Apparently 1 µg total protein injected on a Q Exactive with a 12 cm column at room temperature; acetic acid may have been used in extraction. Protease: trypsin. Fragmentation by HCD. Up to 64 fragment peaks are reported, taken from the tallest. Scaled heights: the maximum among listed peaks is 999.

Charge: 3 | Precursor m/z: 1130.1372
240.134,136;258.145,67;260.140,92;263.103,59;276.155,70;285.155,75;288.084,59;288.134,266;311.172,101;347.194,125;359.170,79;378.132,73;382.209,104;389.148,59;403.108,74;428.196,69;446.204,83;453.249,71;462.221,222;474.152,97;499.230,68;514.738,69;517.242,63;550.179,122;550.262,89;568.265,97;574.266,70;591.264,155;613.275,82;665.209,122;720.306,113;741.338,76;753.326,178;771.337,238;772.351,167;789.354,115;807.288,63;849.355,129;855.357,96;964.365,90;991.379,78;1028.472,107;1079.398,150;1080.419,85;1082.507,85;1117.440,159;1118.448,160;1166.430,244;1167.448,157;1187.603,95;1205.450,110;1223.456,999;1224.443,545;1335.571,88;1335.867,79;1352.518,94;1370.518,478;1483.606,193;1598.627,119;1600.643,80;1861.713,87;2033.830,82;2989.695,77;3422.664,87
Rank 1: TWASAGGSAPAAAAADGDDFDLFGSDDEEEDAEK (0.99)
PTMs: none
Precursor mass error: +2.6 ppm
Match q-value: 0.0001
Neutral mass: 3387.390 Da
Stretches of unproven order: T1-W2, G7-A9, P10-A12, A13-F20, E33-K34
Annotation:
240.134,136 "APA internal";258.145,67 "y2-H2O";260.140,92 "a2";263.103,59 "DF internal";276.155,70 "y2";285.155,75 "AAAA internal";288.084,59 "DGD internal";288.134,266 "b2";311.172,101 "APAA internal";347.194,125 "y3";359.170,79 "b3";378.132,73 "DDF internal";382.209,104 "PAAAA internal";389.148,59 "unknown";403.108,74 "DGDD internal";428.196,69 "b4-H2O";446.204,83 "b4";453.249,71 "PAAAAA internal";462.221,222 "y4";474.152,97 "unknown";499.230,68 "b5-H2O";514.738,69 "unknown";517.242,63 "b5";550.179,122 "unknown";550.262,89 "unknown";568.265,97 "unknown";574.266,70 "b6";591.264,155 "y5";613.275,82 "b7-H2O";665.209,122 "unknown";720.306,113 "y6";741.338,76 "unknown";753.326,178 "unknown";771.337,238 "b9-H2O";772.351,167 "unknown";789.354,115 "b9";807.288,63 "unknown";849.355,129 "y7";855.357,96 "unknown";964.365,90 "y8";991.379,78 "unknown";1028.472,107 "b12";1079.398,150 "y9";1080.419,85 "unknown";1082.507,85 "unknown";1117.440,159 "unknown";1118.448,160 "unknown";1166.430,244 "y10";1167.448,157 "unknown";1187.603,95 "unknown";1205.450,110 "y11-H2O";1223.456,999 "y11";1224.443,545 "unknown";1335.571,88 "unknown";1335.867,79 "unknown";1352.518,94 "y12-H2O";1370.518,478 "y12";1483.606,193 "y13";1598.627,119 "y14";1600.643,80 "unknown";1861.713,87 "unknown";2033.830,82 "unknown";2989.695,77 "unknown";3422.664,87 "unknown"